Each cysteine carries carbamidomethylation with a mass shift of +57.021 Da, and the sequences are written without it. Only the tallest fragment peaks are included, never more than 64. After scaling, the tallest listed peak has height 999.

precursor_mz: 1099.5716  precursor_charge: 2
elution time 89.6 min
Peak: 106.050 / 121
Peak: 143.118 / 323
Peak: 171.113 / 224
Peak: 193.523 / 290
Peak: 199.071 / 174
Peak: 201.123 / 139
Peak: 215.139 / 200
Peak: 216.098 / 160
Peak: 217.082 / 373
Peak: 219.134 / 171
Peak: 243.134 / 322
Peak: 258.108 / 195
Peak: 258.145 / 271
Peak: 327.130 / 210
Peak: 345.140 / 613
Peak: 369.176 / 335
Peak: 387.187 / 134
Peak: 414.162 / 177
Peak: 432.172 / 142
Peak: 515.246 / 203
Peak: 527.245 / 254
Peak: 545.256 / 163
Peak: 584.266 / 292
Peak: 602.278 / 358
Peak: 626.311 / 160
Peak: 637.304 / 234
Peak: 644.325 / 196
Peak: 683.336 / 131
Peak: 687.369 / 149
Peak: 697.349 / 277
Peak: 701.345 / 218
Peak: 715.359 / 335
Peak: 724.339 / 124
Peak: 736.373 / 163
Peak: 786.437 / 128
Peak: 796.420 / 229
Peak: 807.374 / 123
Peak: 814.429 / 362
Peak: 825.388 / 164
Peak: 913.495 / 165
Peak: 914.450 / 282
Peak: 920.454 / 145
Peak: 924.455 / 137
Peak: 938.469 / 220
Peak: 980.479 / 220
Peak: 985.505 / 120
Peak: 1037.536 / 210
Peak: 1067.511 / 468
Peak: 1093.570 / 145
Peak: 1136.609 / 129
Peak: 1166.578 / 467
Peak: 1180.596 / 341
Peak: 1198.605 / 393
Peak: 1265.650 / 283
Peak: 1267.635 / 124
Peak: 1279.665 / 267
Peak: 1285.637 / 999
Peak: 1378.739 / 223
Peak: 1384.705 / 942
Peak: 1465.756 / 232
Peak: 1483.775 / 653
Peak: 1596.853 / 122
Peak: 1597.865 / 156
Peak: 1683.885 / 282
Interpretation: GISEQSLVVSGVQHQSTLELS
P(correct): 0.99
Modified residues: none
Precursor mass error: +2.7 ppm
Cleavages seen: 12 of 20
From protein: Alpha-2-antiplasmin (SERPINF2, P08697)
Residues: 367-387
Residues whose order the peaks leave open: G1-I2, G11-Q13, H14-E19
Annotation:
ion	m/z
y1	106.050
y2	219.134
y8	914.450
y11	1198.605
y12	1285.637
y13	1384.705
y14	1483.775
y15	1596.853
y16	1683.885
b2	171.113
b3	258.145
b4	387.187
b5	515.246
b6	602.278
b7	715.359
b8	814.429
b9	913.495
y2-H2O	201.123
y11-H2O	1180.596
y14-H2O	1465.756
b4-H2O	369.176
b6-H2O	584.266
b7-H2O	697.349
b8-H2O	796.420
a2	143.118
a7	687.369
a8	786.437
SE-H2O internal	199.071
TL internal	215.139
QS internal	216.098
SE internal	217.082
LE internal	243.134
EQ internal	258.108
SEQ-H2O internal	327.130
SEQ internal	345.140
SEQS internal	432.172
y15 M+1	1597.865

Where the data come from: The specimen is from Homo sapiens. Sample conditions: extract: depleted plasma, basic reversed-phase peptide fraction; fraction: 8. Fragmentation method: HCD.